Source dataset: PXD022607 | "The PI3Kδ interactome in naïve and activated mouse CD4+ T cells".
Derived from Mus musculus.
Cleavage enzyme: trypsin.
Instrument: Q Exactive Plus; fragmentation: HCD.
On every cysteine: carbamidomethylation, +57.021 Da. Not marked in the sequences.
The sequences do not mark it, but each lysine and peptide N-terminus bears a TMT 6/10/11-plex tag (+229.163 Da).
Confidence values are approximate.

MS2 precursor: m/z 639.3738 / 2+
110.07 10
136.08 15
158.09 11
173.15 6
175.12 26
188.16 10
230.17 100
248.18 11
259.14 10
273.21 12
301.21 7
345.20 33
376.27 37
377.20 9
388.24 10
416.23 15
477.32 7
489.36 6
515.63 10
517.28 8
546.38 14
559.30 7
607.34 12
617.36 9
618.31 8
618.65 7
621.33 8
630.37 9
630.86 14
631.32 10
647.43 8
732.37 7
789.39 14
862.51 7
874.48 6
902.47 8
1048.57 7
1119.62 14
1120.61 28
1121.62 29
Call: DATNTGIK - 0.99
PTMs: only the fixed ones
Molecular formula: C49[13C]8H98N12[15N]2O18
Theoretical neutral mass: 1276.7393 Da
Mass error: -4.9 ppm
Matched intensity: 53%
Cleavages seen: 7 of 7
Protein's organism: Mus musculus
Measured neutral mass: 1276.733 Da
Order not fixed by the main ion series: none
Assigned peaks:
110.07 10 ?
136.08 15 ?
158.09 11 ?
173.15 6 ?
175.12 26 ?
188.16 10 ?
230.17 100 whole tag
248.18 11 ?
259.14 10 ?
273.21 12 ?
301.21 7 ?
345.20 33 b1
376.27 37 y1
377.20 9 ?
388.24 10 a2
416.23 15 b2
477.32 7 ?
489.36 6 y2
515.63 10 ?
517.28 8 b3
546.38 14 y3
559.30 7 ?
607.34 12 ?
617.36 9 ?
618.31 8 ?
618.65 7 ?
621.33 8 ?
630.37 9 precursor-H2O++
630.86 14 precursor-NH3++
631.32 10 b4
647.43 8 y4
732.37 7 b5
789.39 14 b6
862.51 7 y6
874.48 6 a7
902.47 8 b7
1048.57 7 ?
1119.62 14 ?
1120.61 28 ?
1121.62 29 ?